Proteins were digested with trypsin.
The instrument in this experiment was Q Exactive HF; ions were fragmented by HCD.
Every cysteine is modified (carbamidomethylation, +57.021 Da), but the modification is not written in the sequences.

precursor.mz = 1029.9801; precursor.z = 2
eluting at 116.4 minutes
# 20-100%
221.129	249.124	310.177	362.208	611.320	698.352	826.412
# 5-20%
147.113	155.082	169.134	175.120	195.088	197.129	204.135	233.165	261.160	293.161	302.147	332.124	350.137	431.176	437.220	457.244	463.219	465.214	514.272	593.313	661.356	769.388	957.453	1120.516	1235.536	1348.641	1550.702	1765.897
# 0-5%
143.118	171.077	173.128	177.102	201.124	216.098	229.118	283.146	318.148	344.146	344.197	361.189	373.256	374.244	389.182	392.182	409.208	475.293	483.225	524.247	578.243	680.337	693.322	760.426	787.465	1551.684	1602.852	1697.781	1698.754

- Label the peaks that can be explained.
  {"147.113": "y1", "155.082": "int PG", "201.124": "int DL-CO", "216.098": "int GAS", "221.129": "a2", "229.118": "int DL", "233.165": "int FI-CO", "249.124": "b2", "261.160": "int FI", "310.177": "y2", "332.124": "int FSD-H2O", "344.146": "int DLD", "344.197": "b3-H2O", "350.137": "int FSD", "362.208": "b3", "389.182": "int SPGF", "392.182": "int LDY", "431.176": "int SDLD", "457.244": "y3", "463.219": "int IFSD", "465.214": "int PGFY", "514.272": "y4", "611.320": "y5", "680.337": "y6-H2O", "693.322": "b6-H2O", "698.352": "y6", "769.388": "y7", "826.412": "y8", "957.453": "y9", "1120.516": "y10", "1235.536": "y11"}

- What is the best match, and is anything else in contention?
  TFIFSDLDYMGASPGFYK
Assignment confidence: confident, 99%

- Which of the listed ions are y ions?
  y1, y2, y3, y4, y5, y6, y7, y8, y9, y10 and y11.

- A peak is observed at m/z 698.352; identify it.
  The ion at m/z 698.352 is y6, corresponding to the last 6 residues (SPGFYK), charge 1+.

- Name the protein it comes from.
  Tryptophan--tRNA ligase, cytoplasmic (WARS1, A0ABI7XNA1), residues 237 to 254.

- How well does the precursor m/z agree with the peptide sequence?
  The computed m/z is 1029.9795; the error is therefore +0.6 ppm.